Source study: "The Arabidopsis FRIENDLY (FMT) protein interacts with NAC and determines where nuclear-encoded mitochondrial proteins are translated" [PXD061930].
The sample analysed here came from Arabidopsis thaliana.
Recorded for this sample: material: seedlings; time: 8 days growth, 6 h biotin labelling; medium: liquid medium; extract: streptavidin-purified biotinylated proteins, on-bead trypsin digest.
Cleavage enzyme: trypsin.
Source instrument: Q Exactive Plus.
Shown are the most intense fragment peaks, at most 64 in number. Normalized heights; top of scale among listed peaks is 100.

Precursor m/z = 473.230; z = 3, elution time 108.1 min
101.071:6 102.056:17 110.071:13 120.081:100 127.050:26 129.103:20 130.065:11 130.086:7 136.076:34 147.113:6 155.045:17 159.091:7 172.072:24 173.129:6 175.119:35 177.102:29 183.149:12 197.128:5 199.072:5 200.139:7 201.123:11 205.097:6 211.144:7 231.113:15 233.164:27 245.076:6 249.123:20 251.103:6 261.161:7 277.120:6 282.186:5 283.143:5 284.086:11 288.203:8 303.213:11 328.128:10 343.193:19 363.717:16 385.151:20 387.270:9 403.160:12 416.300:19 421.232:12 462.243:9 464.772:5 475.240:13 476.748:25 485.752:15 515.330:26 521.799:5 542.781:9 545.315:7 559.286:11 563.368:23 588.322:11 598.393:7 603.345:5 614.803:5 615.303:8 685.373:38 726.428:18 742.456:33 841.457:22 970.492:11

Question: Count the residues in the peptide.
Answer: The peptide is 11 residues long.

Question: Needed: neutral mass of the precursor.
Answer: 1416.668 Da, i.e. (m/z − 1.00728) × 3.

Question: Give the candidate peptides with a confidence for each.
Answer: GNEFEDYFLKR 99%

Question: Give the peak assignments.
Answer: 102.06 = imm. E | 120.08 = imm. F | 136.08 = imm. Y | 155.05 = b2-NH3 | 172.07 = b2 | 175.12 = y1 | 200.14 = y3-NH3++ | 233.16 = internal FL-CO | 245.08 = internal ED | 249.12 = internal EF-CO | 261.16 = internal FL | 277.12 = internal EF | 282.19 = y4++ | 284.09 = b3-NH3 | 303.21 = y2 | 363.72 = y5++ | 416.30 = y3 | 421.23 = y6++ | 476.75 = y7-H2O++ | 485.75 = y7++ | 559.29 = y8++ | 563.37 = y4 | 614.80 = y9-H2O++ | 615.30 = y9-H2O++ 13C | 726.43 = y5 | 841.46 = y6 | 970.49 = y7